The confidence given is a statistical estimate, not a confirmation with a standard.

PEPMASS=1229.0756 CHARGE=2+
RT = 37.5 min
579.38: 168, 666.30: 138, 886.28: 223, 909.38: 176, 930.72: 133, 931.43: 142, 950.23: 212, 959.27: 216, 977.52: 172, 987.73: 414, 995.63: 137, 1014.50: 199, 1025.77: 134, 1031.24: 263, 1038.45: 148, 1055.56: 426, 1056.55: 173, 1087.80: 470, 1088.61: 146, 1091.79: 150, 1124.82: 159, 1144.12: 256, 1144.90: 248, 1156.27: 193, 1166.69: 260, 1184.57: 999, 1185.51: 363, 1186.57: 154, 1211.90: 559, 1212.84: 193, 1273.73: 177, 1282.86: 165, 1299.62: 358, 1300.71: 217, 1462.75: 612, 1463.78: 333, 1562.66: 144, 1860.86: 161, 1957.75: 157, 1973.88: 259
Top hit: GIILSGGPNSVYDENSFRC(cam)DEK
ID confidence: 99%
Calculated monoisotopic mass: 2456.1278 Da | Explained intensity: 63% | Protein match: GMP synthase [glutamine-hydrolyzing] (guaA, P29727) | Protein positions: 52-73 | Organism: Bacillus subtilis | Neutral mass: 2456.137 Da
Matched peaks: y9 = 1184.57, y11 = 1462.75, y19++ = 1087.80, y8 = 1055.56, y17++ = 987.73, y9 isotope = 1185.51, y10 = 1299.62, y11 isotope = 1463.78, y18++ = 1031.24, y17 = 1973.88, y20++ = 1144.12, y10 isotope = 1300.71, y16++ = 959.27, b21++ = 1156.27, b13 = 1273.73, y8 isotope = 1056.55, b11-H2O = 977.52, b20++ = 1091.79, y8-NH3 = 1038.45, b11 = 995.63, y15++ = 930.72

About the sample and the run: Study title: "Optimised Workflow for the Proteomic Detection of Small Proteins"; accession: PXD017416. The biological source of the sample is Bacillus subtilis subsp. subtilis str. 168. The proteins had been digested by trypsin. Frag. method: CID. Expect fragment mass errors of up to 0.5 m/z.